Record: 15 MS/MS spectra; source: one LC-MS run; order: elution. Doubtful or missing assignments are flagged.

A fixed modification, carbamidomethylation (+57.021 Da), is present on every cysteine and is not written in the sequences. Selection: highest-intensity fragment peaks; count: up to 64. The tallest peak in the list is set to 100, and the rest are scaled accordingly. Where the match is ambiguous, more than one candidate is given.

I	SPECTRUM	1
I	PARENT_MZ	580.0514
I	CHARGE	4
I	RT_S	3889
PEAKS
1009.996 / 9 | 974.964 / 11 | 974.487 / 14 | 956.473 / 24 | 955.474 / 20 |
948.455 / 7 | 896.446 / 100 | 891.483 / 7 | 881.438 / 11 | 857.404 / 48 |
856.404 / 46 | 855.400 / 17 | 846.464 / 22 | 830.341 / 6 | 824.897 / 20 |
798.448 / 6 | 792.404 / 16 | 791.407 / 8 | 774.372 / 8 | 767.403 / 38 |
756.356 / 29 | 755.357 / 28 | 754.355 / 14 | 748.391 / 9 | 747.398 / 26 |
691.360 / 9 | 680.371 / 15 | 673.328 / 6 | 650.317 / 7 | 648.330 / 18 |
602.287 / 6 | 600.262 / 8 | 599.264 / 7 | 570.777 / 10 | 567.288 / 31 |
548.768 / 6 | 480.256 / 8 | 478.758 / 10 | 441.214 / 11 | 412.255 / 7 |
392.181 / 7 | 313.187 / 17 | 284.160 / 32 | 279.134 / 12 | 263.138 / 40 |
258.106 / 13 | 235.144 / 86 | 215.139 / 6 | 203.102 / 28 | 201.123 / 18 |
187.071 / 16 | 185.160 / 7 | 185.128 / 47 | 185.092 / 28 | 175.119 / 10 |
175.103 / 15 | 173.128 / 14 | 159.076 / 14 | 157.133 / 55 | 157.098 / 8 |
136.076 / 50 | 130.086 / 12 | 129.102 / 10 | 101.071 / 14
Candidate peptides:
1) LAIAGELTEDSRKEQSGAGLDR isolated at M+1 90%
Modifications: none | Matched intensity: 15%
Fragment assignments:
Imm-Q: 101.071
a2: 157.133
y1: 175.119
b2: 185.128
b14-H2O++: 748.391
y14++: 774.372
y15++: 824.897
y16++: 881.438
y19++: 1009.996

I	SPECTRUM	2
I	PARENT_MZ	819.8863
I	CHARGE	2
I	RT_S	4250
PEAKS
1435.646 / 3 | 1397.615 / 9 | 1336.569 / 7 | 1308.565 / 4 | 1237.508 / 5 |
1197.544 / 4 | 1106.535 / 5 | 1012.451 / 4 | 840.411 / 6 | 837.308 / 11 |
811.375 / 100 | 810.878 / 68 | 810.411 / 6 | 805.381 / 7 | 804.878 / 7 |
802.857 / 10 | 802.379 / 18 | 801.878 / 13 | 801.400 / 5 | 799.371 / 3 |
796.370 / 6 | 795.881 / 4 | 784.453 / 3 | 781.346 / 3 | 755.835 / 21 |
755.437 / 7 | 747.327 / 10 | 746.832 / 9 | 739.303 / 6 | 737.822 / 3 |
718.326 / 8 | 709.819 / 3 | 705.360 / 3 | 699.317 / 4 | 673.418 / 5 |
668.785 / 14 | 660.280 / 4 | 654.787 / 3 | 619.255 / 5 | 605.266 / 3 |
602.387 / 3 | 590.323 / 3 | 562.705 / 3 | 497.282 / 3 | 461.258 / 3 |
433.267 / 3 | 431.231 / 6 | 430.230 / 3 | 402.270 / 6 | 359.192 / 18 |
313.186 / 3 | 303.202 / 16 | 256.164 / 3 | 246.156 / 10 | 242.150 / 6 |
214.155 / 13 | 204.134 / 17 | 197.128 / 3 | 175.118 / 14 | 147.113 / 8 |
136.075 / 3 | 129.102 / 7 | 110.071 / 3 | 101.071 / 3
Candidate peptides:
1) QIAENAGDEASIVVGK with a calcium ion in place of two protons (+37.947 Da); the site is not settled 90%
Fragment assignments:
a1: 101.071
y1-H2O: 129.102
y1: 147.113
y2: 204.134
a2: 214.155
b2: 242.150
int(VVG): 256.164
y3: 303.202
b3: 313.186
y4: 402.270
y6: 602.387
y13-H2O++: 654.787
y7: 673.418
y14++: 699.317
b8-H2O: 781.346
b8: 799.371
p-H2O++: 810.878
p-NH3++: 811.375
y8: 840.411
y10: 1012.451
y12: 1197.544
b12: 1237.508
y13-H2O: 1308.565
b13: 1336.569
y14: 1397.615
b14: 1435.646

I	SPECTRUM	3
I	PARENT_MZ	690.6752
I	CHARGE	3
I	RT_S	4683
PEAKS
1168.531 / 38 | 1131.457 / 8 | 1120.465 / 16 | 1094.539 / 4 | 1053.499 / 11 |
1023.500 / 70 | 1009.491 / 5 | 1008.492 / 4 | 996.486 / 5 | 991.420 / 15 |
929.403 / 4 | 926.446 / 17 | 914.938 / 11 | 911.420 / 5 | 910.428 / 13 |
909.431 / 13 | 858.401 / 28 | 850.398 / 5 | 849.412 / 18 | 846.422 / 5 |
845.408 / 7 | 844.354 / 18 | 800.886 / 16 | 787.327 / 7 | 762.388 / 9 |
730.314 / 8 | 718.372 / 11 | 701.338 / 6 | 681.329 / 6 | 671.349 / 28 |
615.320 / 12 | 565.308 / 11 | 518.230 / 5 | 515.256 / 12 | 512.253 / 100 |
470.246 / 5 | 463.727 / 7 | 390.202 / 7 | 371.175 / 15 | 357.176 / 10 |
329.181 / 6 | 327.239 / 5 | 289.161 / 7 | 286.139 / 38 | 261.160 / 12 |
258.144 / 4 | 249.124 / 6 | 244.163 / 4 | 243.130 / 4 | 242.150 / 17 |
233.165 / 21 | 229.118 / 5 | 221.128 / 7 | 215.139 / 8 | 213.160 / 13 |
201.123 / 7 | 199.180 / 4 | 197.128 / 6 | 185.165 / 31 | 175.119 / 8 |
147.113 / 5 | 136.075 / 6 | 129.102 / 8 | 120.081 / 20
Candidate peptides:
1) AGLIDGSDPN(deam)GLNGATGDLRR 80%
2) AGLIDGSDPNGLN(deam)GATGDLRR 5%
Same sequence; the site is what is uncertain.
Fragment assignments for the first candidate:
y1: 175.119
b3: 242.150
y11++: 565.308
y13++: 671.349
y16++: 800.886
y17++: 858.401
y18++: 914.938

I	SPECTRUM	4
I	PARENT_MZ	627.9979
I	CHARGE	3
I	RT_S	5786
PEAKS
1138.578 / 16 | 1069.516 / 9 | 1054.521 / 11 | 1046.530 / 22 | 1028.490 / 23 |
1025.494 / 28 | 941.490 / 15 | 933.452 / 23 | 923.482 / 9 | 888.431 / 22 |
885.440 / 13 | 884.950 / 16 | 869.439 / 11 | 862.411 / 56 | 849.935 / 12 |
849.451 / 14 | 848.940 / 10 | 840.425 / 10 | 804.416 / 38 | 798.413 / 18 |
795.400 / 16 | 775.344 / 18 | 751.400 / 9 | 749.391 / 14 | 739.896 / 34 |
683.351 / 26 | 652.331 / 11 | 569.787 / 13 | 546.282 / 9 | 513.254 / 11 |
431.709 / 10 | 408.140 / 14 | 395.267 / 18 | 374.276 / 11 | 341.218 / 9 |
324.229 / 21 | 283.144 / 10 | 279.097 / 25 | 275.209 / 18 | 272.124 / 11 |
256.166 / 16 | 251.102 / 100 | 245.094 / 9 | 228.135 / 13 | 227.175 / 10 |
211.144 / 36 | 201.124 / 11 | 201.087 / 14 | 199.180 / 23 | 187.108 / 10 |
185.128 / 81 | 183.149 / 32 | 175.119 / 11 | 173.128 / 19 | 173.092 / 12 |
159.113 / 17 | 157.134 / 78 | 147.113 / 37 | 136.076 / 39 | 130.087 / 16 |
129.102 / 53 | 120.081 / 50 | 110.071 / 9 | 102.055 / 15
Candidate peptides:
1) LAAEAGLSDLSLEDVVKK + an aluminium ion in place of three protons (+23.958 Da) (site open) 40%
Fragment assignments:
Imm-E: 102.055
y1-H2O: 129.102
y1-NH3: 130.087
y1: 147.113
a2: 157.134
b2: 185.128
b3: 256.166
int(AAE): 272.124
y2: 275.209
y3: 374.276
y14++: 749.391
y16-H2O++: 840.425
y17++: 884.950
p++: 941.490

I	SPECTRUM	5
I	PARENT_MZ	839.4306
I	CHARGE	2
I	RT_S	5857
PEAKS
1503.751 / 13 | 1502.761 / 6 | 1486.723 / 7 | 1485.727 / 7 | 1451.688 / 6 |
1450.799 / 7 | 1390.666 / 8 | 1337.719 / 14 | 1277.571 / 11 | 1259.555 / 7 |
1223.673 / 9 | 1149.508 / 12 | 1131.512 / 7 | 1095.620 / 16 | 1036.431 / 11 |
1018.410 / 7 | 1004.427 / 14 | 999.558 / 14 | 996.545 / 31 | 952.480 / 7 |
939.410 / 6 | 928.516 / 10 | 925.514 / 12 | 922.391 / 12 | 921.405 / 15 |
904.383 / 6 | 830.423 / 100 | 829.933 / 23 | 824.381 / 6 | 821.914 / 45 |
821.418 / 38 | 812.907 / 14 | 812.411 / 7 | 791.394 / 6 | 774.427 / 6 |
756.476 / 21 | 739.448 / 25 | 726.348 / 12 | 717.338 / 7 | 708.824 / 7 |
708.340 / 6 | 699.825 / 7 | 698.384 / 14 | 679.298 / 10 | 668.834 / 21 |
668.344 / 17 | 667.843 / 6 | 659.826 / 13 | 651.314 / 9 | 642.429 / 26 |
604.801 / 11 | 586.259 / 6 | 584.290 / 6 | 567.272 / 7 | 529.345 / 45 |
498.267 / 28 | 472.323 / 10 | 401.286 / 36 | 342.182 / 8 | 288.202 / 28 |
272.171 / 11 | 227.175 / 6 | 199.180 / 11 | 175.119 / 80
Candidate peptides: no peptide assigned

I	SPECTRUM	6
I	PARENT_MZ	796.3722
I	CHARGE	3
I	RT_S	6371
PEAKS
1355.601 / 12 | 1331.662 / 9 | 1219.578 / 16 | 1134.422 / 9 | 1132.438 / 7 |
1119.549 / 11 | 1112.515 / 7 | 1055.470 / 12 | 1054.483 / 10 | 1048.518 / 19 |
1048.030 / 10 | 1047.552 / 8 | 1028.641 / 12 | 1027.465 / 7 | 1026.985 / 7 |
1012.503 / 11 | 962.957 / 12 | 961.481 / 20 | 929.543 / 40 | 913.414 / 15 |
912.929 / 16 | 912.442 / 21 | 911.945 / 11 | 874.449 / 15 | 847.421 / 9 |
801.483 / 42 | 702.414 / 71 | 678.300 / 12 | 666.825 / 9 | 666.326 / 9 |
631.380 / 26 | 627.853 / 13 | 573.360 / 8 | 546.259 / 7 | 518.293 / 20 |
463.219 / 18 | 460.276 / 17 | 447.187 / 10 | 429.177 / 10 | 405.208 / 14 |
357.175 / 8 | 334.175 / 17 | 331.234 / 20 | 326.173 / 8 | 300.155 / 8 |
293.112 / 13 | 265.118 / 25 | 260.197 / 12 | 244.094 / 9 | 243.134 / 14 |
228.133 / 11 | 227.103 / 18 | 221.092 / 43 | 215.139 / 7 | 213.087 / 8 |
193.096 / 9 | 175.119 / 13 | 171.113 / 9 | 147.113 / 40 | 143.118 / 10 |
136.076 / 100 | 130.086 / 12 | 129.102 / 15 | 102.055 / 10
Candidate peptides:
1) YGLEVNELNPDASSGDEIEAIK with an aluminium ion in place of three protons (+23.958 Da) (unlocalised) 45%
2) YGIEVNELNPDASSGDEIEAIK + an aluminium ion in place of three protons (+23.958 Da) (site open) 45%
Leucine and isoleucine cannot be told apart here.
Fragment assignments for the first candidate:
Imm-E: 102.055
y1-H2O: 129.102
y1-NH3: 130.086
Imm-Y: 136.076
int(GL-CO): 143.118
y1: 147.113
int(GL): 171.113
a2: 193.096
int(LE-CO): 215.139
b2: 221.092
int(LN): 228.133
int(LE): 243.134
int(NE): 244.094
y2: 260.197
int(GLE): 300.155
y3: 331.234
b3: 334.175
int(NEL): 357.175
y4: 460.276
b4: 463.219
y5: 573.360
y13++: 678.300
y6: 702.414
y8: 874.449
y17++: 913.414
y9: 961.481
y19++: 1027.465
y10: 1048.518
y21++: 1112.515
y11: 1119.549
y13: 1355.601

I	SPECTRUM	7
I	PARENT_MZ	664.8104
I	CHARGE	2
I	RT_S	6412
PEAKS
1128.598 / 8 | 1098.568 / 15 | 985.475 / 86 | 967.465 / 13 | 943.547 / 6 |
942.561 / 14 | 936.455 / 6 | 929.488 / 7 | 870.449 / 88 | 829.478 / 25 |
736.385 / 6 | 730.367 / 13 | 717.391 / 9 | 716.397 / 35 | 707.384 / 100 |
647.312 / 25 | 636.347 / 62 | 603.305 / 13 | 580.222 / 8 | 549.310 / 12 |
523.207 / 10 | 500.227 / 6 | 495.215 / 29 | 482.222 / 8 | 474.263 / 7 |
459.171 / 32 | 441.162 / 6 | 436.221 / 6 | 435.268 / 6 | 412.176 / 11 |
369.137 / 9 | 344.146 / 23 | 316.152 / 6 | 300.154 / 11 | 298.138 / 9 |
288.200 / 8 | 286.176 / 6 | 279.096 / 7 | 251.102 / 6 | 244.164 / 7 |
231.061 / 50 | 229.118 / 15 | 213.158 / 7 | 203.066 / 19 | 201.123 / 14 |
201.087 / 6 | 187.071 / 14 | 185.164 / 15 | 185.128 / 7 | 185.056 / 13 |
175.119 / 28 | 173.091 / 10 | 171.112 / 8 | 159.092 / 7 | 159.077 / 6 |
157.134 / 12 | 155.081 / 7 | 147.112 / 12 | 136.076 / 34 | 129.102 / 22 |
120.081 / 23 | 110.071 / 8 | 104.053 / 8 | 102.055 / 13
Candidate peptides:
1) N(deam)DLDYASNFLR 98%
Modifications: deamidation on N1 | Matched intensity: 59%
Fragment assignments:
Imm-F: 120.081
Imm-Y: 136.076
int(AS): 159.077
y1: 175.119
int(DL-CO): 201.123
a2: 203.066
int(DL): 229.118
b2: 231.061
int(DY-CO): 251.102
int(DY): 279.096
y2: 288.200
a3: 316.152
b3: 344.146
y3: 435.268
b4-H2O: 441.162
b4: 459.171
y4: 549.310
y5: 636.347
y6: 707.384
y7: 870.449
y8-H2O: 967.465
y8: 985.475
y9: 1098.568

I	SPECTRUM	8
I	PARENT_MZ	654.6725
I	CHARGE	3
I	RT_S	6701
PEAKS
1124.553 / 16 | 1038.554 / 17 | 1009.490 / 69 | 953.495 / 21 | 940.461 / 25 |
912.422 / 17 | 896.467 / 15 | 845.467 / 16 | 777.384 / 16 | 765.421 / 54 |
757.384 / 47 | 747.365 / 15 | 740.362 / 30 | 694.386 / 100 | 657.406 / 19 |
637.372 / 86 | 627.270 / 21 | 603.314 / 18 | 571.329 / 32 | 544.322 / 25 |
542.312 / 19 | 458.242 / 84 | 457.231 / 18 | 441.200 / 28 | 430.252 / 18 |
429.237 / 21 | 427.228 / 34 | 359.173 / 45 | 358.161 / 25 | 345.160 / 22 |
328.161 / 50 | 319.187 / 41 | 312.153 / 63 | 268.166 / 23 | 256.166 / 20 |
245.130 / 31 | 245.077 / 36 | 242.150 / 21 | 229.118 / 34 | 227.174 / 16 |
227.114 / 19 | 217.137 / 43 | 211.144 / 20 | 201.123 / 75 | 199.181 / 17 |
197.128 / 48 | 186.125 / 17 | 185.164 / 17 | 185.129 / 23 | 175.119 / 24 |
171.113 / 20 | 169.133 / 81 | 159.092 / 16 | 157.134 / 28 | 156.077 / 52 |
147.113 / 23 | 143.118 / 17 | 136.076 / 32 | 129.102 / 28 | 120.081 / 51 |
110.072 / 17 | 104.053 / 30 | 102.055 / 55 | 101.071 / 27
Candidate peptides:
1) IMNVIGEPVDEAGPLVTAH 99%
Modifications: none | Matched intensity: 67%
Fragment assignments:
Imm-E: 102.055
Imm-M: 104.053
Imm-H: 110.072
int(IG-CO): 143.118
y1: 156.077
int(PV-CO): 169.133
int(IG): 171.113
int(PV): 197.128
int(VT): 201.123
int(PL): 211.144
a2: 217.137
y2: 227.114
int(DE): 245.077
b2: 245.130
int(GPL): 268.166
int(PVD): 312.153
y6++: 319.187
y3: 328.161
int(MNV): 345.160
b3: 359.173
y4: 427.228
int(EPVD): 441.200
b4: 458.242
b5: 571.329
y12++: 603.314
y6: 637.372
y7: 694.386
b7-NH3: 740.362
b7: 757.384
y8: 765.421
b9: 953.495
y10: 1009.490

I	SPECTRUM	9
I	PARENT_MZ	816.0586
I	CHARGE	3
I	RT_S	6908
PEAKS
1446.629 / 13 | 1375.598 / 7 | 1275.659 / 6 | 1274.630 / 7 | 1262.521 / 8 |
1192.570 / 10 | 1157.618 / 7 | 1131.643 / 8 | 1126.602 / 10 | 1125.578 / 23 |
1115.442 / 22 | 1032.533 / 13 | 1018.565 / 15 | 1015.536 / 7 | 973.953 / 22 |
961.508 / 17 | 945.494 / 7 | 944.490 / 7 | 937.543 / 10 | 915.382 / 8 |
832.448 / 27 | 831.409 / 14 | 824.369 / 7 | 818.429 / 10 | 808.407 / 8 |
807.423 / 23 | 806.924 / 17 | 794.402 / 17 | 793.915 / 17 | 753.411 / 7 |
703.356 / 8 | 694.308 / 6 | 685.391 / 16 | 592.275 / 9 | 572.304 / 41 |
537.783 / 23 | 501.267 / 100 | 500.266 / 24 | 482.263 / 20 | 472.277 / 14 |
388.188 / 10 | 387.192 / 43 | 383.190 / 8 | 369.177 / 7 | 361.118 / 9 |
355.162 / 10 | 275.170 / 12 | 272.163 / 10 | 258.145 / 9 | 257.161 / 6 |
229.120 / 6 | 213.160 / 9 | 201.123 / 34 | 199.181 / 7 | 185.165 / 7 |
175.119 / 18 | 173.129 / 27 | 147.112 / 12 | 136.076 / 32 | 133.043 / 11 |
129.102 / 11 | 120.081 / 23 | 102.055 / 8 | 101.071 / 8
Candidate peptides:
1) TVADIPGVD(-h2o)GPSYCAEFLAPEQK 55%
2) TVADIPGVDGPS(-h2o)YCAEFLAPEQK 30%
Same sequence; the site is what is uncertain.
Fragment assignments for the first candidate:
Imm-Q: 101.071
Imm-E: 102.055
Imm-F: 120.081
y1-H2O: 129.102
Imm-C(cam): 133.043
Imm-Y: 136.076
y1: 147.112
a2: 173.129
b2: 201.123
int(DI): 229.120
y2-H2O: 257.161
y2-NH3: 258.145
b3: 272.163
y2: 275.170
int(PEQ): 355.162
int(CAE): 361.118
b4-H2O: 369.177
int(DIPG): 383.190
b4: 387.192
a5: 472.277
b5-H2O: 482.263
b5: 500.266
y4: 501.267
y5: 572.304
y6: 685.391
b8: 753.411
y7: 832.448
y8-NH3: 944.490
y8-NH3 isotope: 945.494
y8: 961.508
y18++: 973.953
y9: 1032.533
y10: 1192.570

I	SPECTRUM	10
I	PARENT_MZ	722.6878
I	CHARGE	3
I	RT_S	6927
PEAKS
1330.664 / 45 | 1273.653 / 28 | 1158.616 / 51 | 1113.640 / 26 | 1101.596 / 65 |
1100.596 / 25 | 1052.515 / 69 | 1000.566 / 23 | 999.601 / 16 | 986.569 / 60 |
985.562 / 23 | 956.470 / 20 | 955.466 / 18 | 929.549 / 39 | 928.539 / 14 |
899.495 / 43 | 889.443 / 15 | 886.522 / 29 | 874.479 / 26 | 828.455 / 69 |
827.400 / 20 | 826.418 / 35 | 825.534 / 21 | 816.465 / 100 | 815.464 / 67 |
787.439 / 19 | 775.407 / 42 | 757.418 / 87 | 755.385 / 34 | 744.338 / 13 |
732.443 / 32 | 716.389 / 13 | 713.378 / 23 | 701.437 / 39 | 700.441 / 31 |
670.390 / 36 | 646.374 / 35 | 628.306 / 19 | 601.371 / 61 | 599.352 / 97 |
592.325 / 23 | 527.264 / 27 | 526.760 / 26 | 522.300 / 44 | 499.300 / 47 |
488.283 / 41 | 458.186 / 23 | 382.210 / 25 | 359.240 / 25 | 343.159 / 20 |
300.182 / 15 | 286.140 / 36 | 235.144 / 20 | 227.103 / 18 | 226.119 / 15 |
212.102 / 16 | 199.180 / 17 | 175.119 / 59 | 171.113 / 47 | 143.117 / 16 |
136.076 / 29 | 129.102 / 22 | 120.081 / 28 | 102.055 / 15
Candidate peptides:
1) GGPSFTVAMMDATAASAPEVVR isolated at M+1 90%
Modifications: none | Matched intensity: 22%
Fragment assignments:
Imm-E: 102.055
Imm-F: 120.081
y1: 175.119
b3: 212.102
y5++: 300.182
y5: 599.352
b7-H2O: 628.306
y6: 670.390
y7: 757.418
y8: 828.455
y9: 899.495

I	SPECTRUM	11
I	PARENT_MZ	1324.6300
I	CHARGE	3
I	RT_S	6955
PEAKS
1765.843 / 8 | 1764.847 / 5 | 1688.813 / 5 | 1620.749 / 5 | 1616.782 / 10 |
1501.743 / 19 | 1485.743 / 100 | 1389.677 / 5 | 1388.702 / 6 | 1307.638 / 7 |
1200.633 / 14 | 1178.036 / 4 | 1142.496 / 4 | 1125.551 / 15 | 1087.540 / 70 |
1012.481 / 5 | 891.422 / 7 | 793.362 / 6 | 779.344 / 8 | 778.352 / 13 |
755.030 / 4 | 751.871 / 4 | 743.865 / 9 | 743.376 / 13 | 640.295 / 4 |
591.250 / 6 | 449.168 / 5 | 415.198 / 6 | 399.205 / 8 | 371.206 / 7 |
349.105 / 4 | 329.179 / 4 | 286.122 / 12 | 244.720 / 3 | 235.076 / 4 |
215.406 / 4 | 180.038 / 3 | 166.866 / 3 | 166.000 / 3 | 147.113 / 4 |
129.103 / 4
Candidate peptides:
1) LFSGASTEFGKPQNSNVSM(ox)VDAAMPGMLPVINEECVK isolated at M+1 85%
Modifications: oxidation on M19 | Matched intensity: 72%
Fragment assignments:
y1-H2O: 129.103
y1: 147.113
int(SM(ox)): 235.076
int(MPG): 286.122
int(PGML): 399.205
int(SM(ox)VD): 449.168
y13++: 743.376
y6: 778.352
b8: 793.362
y7: 891.422
y9: 1087.540
b11: 1125.551
b23++: 1178.036
y10: 1200.633
y12: 1388.702
y13: 1485.743
y14: 1616.782
b17: 1764.847
b17 isotope: 1765.843

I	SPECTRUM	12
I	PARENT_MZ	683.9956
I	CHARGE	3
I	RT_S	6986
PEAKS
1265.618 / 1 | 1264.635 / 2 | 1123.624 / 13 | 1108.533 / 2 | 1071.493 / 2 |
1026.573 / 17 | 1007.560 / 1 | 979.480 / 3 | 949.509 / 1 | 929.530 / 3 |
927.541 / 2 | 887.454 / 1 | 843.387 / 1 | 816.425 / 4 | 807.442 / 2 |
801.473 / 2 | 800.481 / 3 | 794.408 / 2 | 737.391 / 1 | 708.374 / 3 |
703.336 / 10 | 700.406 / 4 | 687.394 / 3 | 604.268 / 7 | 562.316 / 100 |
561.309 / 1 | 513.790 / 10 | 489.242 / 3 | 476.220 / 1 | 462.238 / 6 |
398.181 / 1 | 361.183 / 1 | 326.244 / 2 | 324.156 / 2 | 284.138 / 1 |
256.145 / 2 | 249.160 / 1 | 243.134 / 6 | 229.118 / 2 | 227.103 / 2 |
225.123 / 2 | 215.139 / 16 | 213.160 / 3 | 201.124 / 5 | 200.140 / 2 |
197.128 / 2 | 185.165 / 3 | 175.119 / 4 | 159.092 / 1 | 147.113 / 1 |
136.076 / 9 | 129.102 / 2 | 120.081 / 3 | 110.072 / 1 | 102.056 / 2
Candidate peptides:
1) DLNNN(deam)TIGVEYLVDQGER 35%
2) DLNN(deam)NTIGVEYLVDQGER 30%
3) DLN(deam)NNTIGVEYLVDQGER 30%
Same sequence; the site is what is uncertain.
Fragment assignments for the first candidate:
Imm-E: 102.056
Imm-Y: 136.076
y1: 175.119
a2: 201.124
b2: 229.118
y3: 361.183
y4: 489.242
y5: 604.268
y6: 703.336
y7: 816.425
b8: 843.387
y8: 979.480
b10: 1071.493
y9: 1108.533
y11: 1264.635

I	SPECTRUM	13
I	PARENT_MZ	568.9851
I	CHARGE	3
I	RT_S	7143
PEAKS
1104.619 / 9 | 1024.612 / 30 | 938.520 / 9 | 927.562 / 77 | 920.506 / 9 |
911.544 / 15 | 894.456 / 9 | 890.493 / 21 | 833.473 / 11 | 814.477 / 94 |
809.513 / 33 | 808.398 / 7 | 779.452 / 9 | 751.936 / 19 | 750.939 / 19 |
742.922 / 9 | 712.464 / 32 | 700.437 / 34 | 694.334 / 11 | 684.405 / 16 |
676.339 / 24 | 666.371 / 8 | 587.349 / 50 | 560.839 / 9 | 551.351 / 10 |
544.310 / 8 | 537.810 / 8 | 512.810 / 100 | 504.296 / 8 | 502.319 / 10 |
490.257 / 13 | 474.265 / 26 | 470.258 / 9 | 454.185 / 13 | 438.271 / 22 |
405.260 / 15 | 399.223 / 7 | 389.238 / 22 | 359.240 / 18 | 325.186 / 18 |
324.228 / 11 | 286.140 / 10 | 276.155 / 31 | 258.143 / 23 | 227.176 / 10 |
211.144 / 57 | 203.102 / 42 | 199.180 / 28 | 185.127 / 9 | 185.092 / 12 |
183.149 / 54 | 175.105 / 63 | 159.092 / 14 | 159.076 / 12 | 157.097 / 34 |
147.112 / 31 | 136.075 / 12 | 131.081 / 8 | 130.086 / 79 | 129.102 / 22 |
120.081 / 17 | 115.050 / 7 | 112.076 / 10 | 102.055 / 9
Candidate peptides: not identified

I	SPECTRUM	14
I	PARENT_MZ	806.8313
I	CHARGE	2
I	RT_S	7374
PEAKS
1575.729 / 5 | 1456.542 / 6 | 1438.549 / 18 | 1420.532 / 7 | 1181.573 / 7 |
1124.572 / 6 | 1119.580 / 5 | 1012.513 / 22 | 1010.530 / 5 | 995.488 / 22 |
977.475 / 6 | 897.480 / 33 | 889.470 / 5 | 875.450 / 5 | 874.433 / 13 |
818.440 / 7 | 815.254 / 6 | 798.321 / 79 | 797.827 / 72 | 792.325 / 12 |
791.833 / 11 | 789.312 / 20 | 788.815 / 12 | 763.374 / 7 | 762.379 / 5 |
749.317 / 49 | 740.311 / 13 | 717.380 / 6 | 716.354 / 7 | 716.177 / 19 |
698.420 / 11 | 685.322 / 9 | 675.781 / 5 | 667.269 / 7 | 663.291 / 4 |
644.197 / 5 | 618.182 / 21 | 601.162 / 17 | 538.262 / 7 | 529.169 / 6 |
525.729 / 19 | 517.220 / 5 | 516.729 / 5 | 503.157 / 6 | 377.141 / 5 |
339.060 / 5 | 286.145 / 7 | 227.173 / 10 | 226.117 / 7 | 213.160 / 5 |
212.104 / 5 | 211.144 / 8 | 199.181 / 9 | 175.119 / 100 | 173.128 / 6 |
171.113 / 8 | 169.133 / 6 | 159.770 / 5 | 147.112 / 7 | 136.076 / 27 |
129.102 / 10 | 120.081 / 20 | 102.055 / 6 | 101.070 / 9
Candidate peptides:
1) DFNADDVIFSFER with a calcium ion in place of two protons (+37.947 Da) (unlocalised) 90%
Fragment assignments:
Imm-E: 102.055
Imm-F: 120.081
y1: 175.119
int(VI): 213.160
int(NAD(ca)): 339.060
b3: 377.141
y4: 538.262
b5: 601.162
y11-NH3++: 667.269
y11++: 675.781
y5: 685.322
b6: 716.177
y12-H2O++: 740.311
y12++: 749.317
p-H2O++: 797.827
p-NH3++: 798.321
b7: 815.254
y7: 897.480
y8-NH3: 995.488
y8: 1012.513
b12-H2O: 1420.532
b12: 1438.549

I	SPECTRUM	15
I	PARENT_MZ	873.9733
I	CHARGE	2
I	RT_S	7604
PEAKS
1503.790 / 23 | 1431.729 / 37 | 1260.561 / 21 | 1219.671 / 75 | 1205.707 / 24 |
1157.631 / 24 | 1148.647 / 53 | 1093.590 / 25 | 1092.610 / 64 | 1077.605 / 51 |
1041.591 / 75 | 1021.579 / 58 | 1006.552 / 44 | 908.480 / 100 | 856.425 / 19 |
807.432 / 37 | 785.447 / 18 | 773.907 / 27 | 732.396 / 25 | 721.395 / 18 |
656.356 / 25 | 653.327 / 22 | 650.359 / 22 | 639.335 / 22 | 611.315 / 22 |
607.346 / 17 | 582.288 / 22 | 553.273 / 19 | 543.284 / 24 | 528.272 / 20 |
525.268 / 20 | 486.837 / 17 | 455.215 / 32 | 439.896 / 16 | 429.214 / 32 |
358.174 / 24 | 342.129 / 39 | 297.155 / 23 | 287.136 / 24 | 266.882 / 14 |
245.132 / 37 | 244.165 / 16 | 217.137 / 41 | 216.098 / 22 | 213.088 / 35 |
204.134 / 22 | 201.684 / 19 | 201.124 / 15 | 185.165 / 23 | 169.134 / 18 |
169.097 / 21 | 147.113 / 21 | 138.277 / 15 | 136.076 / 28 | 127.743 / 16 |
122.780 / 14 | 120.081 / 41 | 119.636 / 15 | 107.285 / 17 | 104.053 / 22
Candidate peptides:
1) NTAAAVAAAATLAGELFGK 65%
2) NTAAAVAAAATLAADLFGK 35%
The evidence is split between these peptides.
Fragment assignments for the first candidate:
Imm-F: 120.081
y1: 147.113
y2: 204.134
b2: 216.098
b3: 287.136
b4: 358.174
b5: 429.214
b6: 528.272
b7-NH3: 582.288
y6: 650.359
b8-NH3: 653.327
y7: 721.395
y10: 1006.552
y11: 1077.605
y12: 1148.647
y13: 1219.671

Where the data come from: Protease for the digest: trypsin. MS2 spectra: HCD, acquired on Orbitrap Exploris 480.